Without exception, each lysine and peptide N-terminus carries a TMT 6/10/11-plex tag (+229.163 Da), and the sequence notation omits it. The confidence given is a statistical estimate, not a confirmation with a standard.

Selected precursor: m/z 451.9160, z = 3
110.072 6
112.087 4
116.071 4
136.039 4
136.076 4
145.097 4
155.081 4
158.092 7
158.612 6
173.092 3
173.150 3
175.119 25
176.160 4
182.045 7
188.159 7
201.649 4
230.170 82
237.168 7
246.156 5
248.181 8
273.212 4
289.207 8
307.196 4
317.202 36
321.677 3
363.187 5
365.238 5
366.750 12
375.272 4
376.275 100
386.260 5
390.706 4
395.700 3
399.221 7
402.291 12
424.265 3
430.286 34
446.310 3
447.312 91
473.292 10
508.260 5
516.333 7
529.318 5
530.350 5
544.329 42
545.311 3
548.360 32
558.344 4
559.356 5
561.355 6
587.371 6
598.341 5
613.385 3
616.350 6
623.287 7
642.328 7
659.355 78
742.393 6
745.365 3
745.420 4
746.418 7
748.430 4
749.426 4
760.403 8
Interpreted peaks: 376.275 -> y1+ | 447.312 -> y2+ | 548.360 -> y3+ | 317.202 -> b1+ | 430.286 -> b2+ | 544.329 -> b3+ | 659.355 -> b4+ | 530.350 -> y3-H2O+ | 642.328 -> b4-NH3+ | 742.393 -> b5-CH4SO+ | 289.207 -> a1+ | 402.291 -> a2+ | 516.333 -> a3+ | 145.097 -> internal-TA-CO | 155.081 -> internal-TA-H2O | 173.092 -> internal-TA | 230.170 -> tag ion
ID: SLNDM[Oxidation]TAK, probability 0.99
Modified residues: oxidation on M5 | Chemical formula: C51[13C]8H102N12[15N]2O19S | Matched intensity: 68% | Bonds covered: 7 of 7 | Order not fixed by the main ion series: none

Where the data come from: The specimen is from Equus caballus. Experimental condition: strain: Warmblood; material: gluteus medius muscle; mixed groups: myofibrillar myopathy and control horses in one TMT10 set; extract: RIPA buffer protein extract, tryptic peptides. Digestion protease: trypsin. The measurements were made on Q Exactive HF.